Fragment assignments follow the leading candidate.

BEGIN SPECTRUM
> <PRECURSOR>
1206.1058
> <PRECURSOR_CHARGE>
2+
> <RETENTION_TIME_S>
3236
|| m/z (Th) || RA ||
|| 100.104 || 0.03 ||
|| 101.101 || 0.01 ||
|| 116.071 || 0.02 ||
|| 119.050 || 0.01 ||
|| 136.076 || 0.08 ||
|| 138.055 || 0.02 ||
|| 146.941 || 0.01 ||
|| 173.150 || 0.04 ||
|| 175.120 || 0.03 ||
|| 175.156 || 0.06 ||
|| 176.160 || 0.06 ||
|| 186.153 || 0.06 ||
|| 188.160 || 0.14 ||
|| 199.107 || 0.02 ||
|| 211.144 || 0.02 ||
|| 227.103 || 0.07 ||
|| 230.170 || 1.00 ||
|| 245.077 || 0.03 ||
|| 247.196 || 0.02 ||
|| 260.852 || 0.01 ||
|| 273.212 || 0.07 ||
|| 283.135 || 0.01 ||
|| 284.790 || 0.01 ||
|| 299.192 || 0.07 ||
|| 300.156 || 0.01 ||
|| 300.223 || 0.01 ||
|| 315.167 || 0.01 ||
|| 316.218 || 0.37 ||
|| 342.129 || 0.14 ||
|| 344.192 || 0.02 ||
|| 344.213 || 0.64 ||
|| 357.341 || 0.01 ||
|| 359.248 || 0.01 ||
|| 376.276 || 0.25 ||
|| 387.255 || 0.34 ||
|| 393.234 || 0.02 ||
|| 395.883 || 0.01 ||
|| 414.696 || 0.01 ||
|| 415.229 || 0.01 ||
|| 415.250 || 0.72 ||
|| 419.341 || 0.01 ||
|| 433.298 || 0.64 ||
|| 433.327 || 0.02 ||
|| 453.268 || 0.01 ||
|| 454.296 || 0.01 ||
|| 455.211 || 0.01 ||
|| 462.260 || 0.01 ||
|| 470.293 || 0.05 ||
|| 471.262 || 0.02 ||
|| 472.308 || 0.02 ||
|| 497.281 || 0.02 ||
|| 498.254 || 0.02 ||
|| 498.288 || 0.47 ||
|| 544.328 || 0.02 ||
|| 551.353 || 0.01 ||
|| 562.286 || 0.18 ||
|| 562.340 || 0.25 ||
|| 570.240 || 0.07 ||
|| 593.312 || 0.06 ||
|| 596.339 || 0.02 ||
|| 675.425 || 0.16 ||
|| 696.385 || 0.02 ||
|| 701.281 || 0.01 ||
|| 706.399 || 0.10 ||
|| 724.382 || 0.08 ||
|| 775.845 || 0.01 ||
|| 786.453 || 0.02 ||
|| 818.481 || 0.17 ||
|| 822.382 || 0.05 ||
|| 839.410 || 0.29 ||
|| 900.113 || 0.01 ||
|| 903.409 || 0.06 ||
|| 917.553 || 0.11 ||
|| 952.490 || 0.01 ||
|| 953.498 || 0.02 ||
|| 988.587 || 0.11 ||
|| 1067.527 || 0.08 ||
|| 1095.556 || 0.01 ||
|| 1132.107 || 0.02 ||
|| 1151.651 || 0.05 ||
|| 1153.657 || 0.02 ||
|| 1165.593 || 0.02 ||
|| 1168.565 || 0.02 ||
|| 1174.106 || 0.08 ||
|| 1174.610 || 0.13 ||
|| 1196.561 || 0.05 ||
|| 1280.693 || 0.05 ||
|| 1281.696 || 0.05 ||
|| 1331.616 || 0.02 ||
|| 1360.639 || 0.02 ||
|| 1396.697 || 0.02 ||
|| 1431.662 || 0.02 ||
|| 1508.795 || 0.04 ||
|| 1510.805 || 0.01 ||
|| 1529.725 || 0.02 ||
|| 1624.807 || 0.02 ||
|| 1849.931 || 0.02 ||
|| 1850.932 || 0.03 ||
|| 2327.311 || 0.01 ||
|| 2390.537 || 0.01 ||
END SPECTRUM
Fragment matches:
  376.276 y1
  433.298 y2
  562.340 y3
  675.425 y4
  818.481 y5
  917.553 y6
  988.587 y7
  1151.651 y8
  1280.693 y9
  1508.795 y11
  1849.931 y14
  344.213 b1
  415.250 b2
  562.286 b3
  903.409 b6
  359.248 y1-NH3
  544.328 y3-H2O
  498.288 b3-CH4SO
  724.382 b5-CH4SO
  839.410 b6-CH4SO
  952.490 b7-CH4SO
  1067.527 b8-CH4SO
  1196.561 b9-CH4SO
  1529.725 b12-CH4SO
  316.218 a1
  387.255 a2
  1174.106 precursor-CH4SO++
  199.107 int. PE-CO
  227.103 int. PE
  245.077 int. ED
  300.156 int. IEG
  342.129 int. PED
  455.211 int. PEDI
  570.240 int. PEDID
  136.076 imm(Y)
  230.170 tag ion
  1174.610 precursor-CH4SO++ isotope
  1281.696 y9 isotope
  1850.932 y14 isotope
Assignment: (+229.16)-NAM(+15.99)PEDIDEYAVE(+14.02)IEGK(+229.16)
ID confidence: good, 90%
Formula: C99[13C]8H169N21[15N]2O37S
Matched intensity: 81%
Residues the ladder does not order: P4-D6, I7-D8

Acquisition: Biological source: Mus musculus. Sample details: strain: C57BL/6 background; material: tibialis anterior muscle; health: mixed: healthy and Duchenne muscular dystrophy models; multiplexed genotypes: wild type, mdx, mdx52 (3 mice each); fraction: IEF fraction 09. Enzymatic digestion was performed using trypsin. The spectra come from Q Exactive, and fragmentation was by HCD.